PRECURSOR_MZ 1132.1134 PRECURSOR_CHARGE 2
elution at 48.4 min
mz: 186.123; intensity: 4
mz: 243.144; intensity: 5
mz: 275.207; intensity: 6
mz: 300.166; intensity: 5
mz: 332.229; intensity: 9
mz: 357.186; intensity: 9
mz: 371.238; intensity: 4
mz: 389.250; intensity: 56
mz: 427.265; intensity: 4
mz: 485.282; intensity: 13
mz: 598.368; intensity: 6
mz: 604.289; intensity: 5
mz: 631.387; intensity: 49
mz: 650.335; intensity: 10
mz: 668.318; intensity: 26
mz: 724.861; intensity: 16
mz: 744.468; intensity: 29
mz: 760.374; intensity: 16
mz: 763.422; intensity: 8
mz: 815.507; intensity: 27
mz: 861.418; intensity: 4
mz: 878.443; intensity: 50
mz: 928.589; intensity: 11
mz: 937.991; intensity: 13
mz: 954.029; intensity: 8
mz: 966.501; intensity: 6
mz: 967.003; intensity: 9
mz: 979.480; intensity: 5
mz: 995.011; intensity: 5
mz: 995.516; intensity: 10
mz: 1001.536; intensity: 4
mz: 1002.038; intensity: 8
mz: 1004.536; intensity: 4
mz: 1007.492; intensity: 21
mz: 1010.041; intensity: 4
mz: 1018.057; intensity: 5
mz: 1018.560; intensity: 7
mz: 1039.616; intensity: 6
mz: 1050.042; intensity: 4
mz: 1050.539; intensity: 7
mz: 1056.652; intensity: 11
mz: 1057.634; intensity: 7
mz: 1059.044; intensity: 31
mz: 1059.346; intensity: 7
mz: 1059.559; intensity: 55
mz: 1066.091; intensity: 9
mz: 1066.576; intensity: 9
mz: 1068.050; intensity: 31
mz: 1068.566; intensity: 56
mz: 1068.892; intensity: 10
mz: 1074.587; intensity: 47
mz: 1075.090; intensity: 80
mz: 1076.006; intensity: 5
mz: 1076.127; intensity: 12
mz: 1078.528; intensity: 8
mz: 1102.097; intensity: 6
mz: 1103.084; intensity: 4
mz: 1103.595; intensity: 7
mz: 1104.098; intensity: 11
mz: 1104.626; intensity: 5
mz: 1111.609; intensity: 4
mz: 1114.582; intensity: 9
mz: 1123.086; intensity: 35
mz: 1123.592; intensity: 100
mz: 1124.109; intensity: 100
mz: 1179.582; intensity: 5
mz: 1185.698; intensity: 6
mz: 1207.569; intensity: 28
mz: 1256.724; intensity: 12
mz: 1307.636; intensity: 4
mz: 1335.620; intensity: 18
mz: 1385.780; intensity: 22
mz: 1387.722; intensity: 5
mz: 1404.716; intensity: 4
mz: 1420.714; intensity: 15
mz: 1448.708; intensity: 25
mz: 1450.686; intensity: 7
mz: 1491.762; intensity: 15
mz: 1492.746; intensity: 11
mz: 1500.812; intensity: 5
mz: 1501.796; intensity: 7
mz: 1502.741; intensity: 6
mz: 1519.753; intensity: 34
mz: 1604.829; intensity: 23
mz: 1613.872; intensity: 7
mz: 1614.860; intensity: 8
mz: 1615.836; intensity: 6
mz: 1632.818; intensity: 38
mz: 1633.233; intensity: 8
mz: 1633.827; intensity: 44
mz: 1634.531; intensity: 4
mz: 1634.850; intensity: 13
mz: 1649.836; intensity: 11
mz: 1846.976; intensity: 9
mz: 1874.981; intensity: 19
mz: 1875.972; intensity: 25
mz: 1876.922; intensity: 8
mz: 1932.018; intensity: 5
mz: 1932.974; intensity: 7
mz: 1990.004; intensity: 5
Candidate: DLQHRLDEAEQLALK(gg)GGKK, probability 50%; or DLQHRLDEAEQIALK(gg)GGKK, probability 50%
Observed mass: 2262.212 Da
Fragment matches under the best match: 186.123 (GK internal); 243.144 (GGK internal); 275.207 (y(2)); 300.166 (K(gg)G internal); 332.229 (y(3)); 357.186 (K(gg)GG internal); 371.238 (y(4)-H2O); 389.250 (y(4)); 427.265 (ALK(gg) internal); 485.282 (K(gg)GGK internal); 604.289 (b(10)++); 631.387 (y(5)); 650.335 (b(5)); 668.318 (b(11)++); 724.861 (b(12)++); 744.468 (y(6)); 760.374 (b(13)++); 763.422 (b(6)); 815.507 (y(7)); 861.418 (b(7)-NH3); 878.443 (b(7)); 928.589 (y(8)); 937.991 (b(15)++); 954.029 (y(16)++); 966.501 (b(16)++); 967.003 (b(16)++ isotope); 995.011 (b(17)++); 995.516 (b(17)++ isotope); 1007.492 (b(8)); 1018.057 (y(17)++); 1018.560 (y(17)++ isotope); 1039.616 (y(9)-NH3); 1050.042 (b(18)-H2O++); 1050.539 (b(18)-NH3++); 1056.652 (y(9)); 1059.044 (b(18)++); 1066.091 (y(18)-NH3++); 1074.587 (y(18)++); 1075.090 (y(18)++ isotope); 1078.528 (b(9)); 1123.592 (parent-NH3++); 1179.582 (a(10)); 1185.698 (y(10)); 1207.569 (b(10)); 1256.724 (y(11)); 1307.636 (a(11)); 1335.620 (b(11)); 1385.780 (y(12)); 1420.714 (a(12)); 1448.708 (b(12)); 1491.762 (a(13)); 1500.812 (y(13)); 1502.741 (b(13)-NH3); 1519.753 (b(13)); 1604.829 (a(14)); 1613.872 (y(14)); 1632.818 (b(14)); 1633.827 (b(14) isotope); 1846.976 (a(15)); 1874.981 (b(15)); 1875.972 (b(15) isotope); 1932.018 (b(16))

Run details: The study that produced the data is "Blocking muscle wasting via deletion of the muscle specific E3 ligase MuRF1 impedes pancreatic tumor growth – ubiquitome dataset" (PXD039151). Biological source: Mus musculus. The sample: material: tibialis anterior muscle (pooled); extract: diGly (K-ε-GG) ubiquitin remnant peptide enrichment. Proteins were digested with trypsin. Fragmentation: HCD; instrument: Orbitrap Fusion Lumos.